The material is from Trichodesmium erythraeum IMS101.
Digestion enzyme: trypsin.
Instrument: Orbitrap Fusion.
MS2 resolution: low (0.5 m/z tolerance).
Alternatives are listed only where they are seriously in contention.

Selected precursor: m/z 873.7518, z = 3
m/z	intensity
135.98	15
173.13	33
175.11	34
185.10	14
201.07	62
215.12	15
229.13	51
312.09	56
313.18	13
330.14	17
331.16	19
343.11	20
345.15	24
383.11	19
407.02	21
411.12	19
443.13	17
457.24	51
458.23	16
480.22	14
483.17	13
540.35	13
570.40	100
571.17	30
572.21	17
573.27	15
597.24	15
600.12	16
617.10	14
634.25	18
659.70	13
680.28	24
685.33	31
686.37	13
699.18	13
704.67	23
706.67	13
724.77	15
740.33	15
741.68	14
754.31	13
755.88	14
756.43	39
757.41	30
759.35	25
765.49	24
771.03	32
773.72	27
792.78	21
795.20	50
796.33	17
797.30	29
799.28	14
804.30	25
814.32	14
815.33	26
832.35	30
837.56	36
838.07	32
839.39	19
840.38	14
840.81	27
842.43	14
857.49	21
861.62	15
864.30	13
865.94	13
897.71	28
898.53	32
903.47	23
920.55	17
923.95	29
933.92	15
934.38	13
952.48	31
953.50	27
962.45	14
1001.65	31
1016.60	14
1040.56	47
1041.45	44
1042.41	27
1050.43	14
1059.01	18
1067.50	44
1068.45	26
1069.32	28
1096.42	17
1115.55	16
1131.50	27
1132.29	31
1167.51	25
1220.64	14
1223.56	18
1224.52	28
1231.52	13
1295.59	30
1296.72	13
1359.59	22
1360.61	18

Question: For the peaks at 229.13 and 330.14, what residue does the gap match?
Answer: The match is threonine (T): gap 101.01, residue mass 101.05.

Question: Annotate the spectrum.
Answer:
m/z 570.40: y5
m/z 201.07: a2
m/z 229.13: b2
m/z 457.24: y4
m/z 756.43: y7
m/z 175.11: y1
m/z 685.33: y6
m/z 952.48: y17^2
m/z 1131.50: y10
m/z 680.28: y12^2
m/z 903.47: y8
m/z 1359.59: y12
m/z 1223.56: b23^2
m/z 1360.61: y12 13C
m/z 330.14: b3
m/z 458.23: y4 13C
m/z 1016.60: y9
m/z 686.37: y6 13C

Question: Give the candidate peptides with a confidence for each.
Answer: VETVDDGTTQDVEVDLM(ox)ADLPGKR
P(correct): 99%
Other candidates: -

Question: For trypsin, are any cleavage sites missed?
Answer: 1: after K23.